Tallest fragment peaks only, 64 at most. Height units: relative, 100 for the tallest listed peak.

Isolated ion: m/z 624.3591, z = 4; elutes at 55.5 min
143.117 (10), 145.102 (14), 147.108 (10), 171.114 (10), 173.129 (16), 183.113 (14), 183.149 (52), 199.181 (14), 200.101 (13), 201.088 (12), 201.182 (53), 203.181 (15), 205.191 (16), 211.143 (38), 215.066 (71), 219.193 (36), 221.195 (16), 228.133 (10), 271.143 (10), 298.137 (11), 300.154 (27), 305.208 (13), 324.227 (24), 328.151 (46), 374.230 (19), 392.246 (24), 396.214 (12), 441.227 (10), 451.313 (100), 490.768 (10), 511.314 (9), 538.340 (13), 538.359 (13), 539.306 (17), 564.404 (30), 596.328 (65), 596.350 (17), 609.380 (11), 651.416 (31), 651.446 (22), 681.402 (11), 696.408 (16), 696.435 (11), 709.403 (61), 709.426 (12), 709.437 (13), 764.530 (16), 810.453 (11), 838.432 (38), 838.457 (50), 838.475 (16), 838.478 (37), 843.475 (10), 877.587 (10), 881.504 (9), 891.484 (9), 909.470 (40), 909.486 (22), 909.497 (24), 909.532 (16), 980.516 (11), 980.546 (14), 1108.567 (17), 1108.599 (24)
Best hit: (+304.21)-SFGLEAAQVAEPILLSIK(+304.21) [almost certain]
Elemental formula: C101[13C]14H192N26[15N]2O32
Calculated mass: 2493.4668 Da
Explained intensity: 36%
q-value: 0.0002
Measured neutral mass: 2493.407 Da
Labelled peaks: 271.143 [AAQ internal], 298.137 [AEP internal], 300.154 [GLE internal], 305.208 [intact tag], 324.227 [PIL internal], 392.246 [b1], 451.313 [y1], 511.314 [a2], 539.306 [b2], 564.404 [y2], 596.328 [b3], 651.446 [y3], 709.426 [b4], 764.530 [y4], 838.457 [b5], 877.587 [y5], 881.504 [a6], 891.484 [b6-H2O], 909.497 [b6], 980.546 [b7], 1108.599 [b8]

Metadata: Sample from Arachis hypogaea. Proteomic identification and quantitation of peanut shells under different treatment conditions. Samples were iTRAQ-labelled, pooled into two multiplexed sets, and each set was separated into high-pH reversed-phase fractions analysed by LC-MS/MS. The sample: run type: fraction series; material: shell; extract: high-pH reversed-phase peptide fraction; itraq channels: mixed treatment conditions. The peptides result from digestion with trypsin. The measurements were made on TripleTOF 5600.